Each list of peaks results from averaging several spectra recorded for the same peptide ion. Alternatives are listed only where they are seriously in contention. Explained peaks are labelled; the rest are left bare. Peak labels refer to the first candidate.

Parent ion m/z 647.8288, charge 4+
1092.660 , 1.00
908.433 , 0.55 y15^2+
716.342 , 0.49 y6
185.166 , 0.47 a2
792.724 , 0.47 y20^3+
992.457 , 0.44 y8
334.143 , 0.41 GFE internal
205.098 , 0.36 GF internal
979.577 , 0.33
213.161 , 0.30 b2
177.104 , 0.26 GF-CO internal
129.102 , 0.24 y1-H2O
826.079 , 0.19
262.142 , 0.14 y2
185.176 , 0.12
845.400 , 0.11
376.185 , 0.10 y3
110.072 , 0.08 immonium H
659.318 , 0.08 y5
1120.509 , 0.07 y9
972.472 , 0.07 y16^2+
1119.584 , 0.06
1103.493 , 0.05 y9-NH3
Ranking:
- IVGFEVKPFSINHQFEGPWNDK - 90%
Elemental formula: C122H174N30O33 | Calculated mass: 2587.2860 Da

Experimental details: The sample originates from Zea mays. Spectra were acquired by CID fragmentation.